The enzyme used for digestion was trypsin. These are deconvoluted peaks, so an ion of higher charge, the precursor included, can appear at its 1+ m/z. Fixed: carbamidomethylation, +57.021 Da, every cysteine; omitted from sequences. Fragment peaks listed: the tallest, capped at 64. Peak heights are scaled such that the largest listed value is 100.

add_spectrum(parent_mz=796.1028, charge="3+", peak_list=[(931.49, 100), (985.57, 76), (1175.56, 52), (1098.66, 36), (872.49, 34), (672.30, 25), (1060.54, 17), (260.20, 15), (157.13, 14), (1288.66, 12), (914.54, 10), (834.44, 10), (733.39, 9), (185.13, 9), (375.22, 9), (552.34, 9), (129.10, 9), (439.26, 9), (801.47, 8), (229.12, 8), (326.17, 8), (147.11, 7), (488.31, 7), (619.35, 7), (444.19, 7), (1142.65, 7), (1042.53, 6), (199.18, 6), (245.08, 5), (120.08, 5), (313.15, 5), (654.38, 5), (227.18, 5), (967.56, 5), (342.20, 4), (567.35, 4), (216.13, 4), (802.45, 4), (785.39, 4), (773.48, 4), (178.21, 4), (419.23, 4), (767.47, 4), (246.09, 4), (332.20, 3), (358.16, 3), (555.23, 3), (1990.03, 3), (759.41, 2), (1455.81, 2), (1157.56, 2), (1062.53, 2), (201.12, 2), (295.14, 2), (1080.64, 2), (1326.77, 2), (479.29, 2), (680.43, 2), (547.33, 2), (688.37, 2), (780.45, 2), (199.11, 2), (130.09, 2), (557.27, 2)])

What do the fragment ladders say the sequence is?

With m/z 796.1028 and charge 3+, the precursor has a neutral mass of 2385.287 Da.

Beginning at water plus a proton (19.018), read the y ions from the C-terminus:
y1 147.11: +128.09 = K
y2 260.20: +113.09 = L/I
y3 375.22: +115.02 = D
y4 488.31: +113.09 = L/I
y5 619.35: +131.04 = M
y6 733.39: +114.04 = N
y7 834.44: +101.05 = T
y8 931.49: +97.05 = P
y9 1060.54: +129.05 = E
y10 1175.56: +115.02 = D
y11 1288.66: +113.10 = L/I
Remaining mass between the last y ion and MH+: 1097.63 = a gap of unknown composition

b ladder (N-terminus first), start = proton (1.007):
b2 185.13: +184.12 = a gap that may be A + L/I (this step gives no order)
b3 332.20: +147.07 = F
b4 419.23: +87.03 = S
b5 547.33: +128.10 = K
b(n) 872.49: +325.16 = a gap of unknown composition
b(n) 985.57: +113.08 = L/I
b(n) 1098.66: +113.09 = L/I
b(n) 1326.77: +228.11 = a gap that may be D + L/I, or E + V, or M + P (this step gives no order)
b(n) 1455.81: +129.04 = E

From these steps alone: <184.12>FSK<325.16>LLLDEPTNMLDLK. L is written for L/I.

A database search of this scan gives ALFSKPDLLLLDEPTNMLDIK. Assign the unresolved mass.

184.12: AL, 184.121 by calculation
325.16: PDL, 325.164 by calculation
Peptide mass: 2385.287 Da (calculated).

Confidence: 99%
Fragment ions: 931.49 -> y8; 985.57 -> b9; 1175.56 -> y10; 1098.66 -> b10; 872.49 -> b8; 672.30 -> internal-PTNMLD; 1060.54 -> y9; 260.20 -> y2; 157.13 -> a2; 1288.66 -> y11; 834.44 -> y7; 733.39 -> y6; 185.13 -> b2; 375.22 -> y3; 552.34 -> internal-PDLLL; 129.10 -> y1-18; 439.26 -> internal-PDLL; 229.12 -> internal-DL; 326.17 -> internal-PDL; 147.11 -> y1; 488.31 -> y4; 619.35 -> y5; 444.19 -> internal-PTNM; 1042.53 -> y9-18; 199.18 -> internal-LL-28; 245.08 -> internal-DE; 120.08 -> F immonium; 313.15 -> internal-PTN; 227.18 -> internal-LL; 967.56 -> b9-18; 342.20 -> internal-DLL; 216.13 -> internal-SK; 419.23 -> b4; 246.09 -> internal-NM; 332.20 -> b3; 1455.81 -> b13; 1157.56 -> y10-18; 201.12 -> internal-DL-28; 295.14 -> internal-PTN-18; 1080.64 -> b10-18; 1326.77 -> b12; 547.33 -> b5; 199.11 -> internal-PT; 130.09 -> y1-17; 557.27 -> internal-PTNML